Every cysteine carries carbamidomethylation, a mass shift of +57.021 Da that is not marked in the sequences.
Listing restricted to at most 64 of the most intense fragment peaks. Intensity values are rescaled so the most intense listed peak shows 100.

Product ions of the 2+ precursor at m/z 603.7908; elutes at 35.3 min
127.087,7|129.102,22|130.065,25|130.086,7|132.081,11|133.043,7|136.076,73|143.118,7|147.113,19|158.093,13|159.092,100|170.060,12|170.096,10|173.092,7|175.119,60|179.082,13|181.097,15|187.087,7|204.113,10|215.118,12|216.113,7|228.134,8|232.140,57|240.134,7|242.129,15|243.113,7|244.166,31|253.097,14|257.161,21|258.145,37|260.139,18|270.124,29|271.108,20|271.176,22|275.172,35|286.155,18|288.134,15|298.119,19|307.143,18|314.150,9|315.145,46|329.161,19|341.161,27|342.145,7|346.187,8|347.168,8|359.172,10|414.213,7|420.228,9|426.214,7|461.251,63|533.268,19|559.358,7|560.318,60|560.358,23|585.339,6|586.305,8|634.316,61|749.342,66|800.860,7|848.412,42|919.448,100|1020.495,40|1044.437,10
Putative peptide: WTAVDTSVDGR (very high)
Chemical formula: C51H79N15O19 | Mass error: -0.5 ppm | Intensity explained: 46% | Protein match: Cation-independent mannose-6-phosphate receptor (IGF2R, P11717) | Protein positions: 1106-1116 | Protein's organism: Homo sapiens | Neutral mass: 1205.567 Da | Stretches of unproven order: S7-V8
Assignments:
  919.448 y_9
  159.092 imm W
  749.342 y_7
  634.316 y_6
  175.119 y_1
  232.140 y_2
  848.412 y_8
  1020.495 y_10
  270.124 b_2-H2O
  341.161 b_3-H2O
  329.161 y_3-H2O
  533.268 y_5
  260.139 a_2
  288.134 b_2
  158.093 y_1-NH3
  359.172 b_3
  347.168 y_3
  173.092 int. TA

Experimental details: Material from Homo sapiens was analysed. Sample conditions: clinical group: histologically normal; time: adult; material: CD4+ T cells; extract: basic reversed-phase peptide fractionation; method: basic reversed-phase fractionation, LTQ Orbitrap Elite; fraction: 16. Fragmentation mode: HCD.